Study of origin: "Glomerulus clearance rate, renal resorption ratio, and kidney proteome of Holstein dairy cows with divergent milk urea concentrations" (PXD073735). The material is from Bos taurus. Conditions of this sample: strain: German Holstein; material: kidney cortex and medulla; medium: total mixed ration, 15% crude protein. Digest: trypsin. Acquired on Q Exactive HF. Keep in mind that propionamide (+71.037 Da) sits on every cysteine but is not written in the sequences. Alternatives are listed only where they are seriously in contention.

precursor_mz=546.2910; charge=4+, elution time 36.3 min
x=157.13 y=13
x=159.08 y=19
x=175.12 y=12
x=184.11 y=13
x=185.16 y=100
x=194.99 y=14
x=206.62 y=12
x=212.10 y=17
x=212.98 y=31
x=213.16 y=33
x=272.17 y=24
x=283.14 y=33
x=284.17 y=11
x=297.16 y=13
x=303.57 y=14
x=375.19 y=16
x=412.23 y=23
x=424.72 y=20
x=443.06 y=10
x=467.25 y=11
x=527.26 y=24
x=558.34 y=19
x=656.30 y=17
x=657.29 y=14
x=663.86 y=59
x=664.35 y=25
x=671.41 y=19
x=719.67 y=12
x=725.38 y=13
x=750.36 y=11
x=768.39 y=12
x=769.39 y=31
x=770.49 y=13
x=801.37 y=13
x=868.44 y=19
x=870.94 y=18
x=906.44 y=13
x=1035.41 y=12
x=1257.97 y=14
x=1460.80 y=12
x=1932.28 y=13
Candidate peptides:
* VLGTASTEEGQKIVLEN[Deamidated]GAHK (prob. 90%)
Mods: deamidation on N17 | Formula: C93H156N26O34 | Calculated mass: 2181.1277 Da | Mass error: +3.3 ppm | Intensity explained: 38% | Bond coverage: 9 of 20 | Protein match: Zeta-crystallin (CRYZ, O97764) | Position in protein: 176-196 | Species: Bos taurus | Neutral mass: 2181.135 Da
Annotation: 185.16: a2, 213.16: b2, 769.39: y7, 527.26: y5, 412.23: y4, 868.44: y8, 870.94: y16^2, 656.30: y6, 906.44: y17^2, 768.39: y14-NH3^2, 206.62: y4^2, 284.17: y2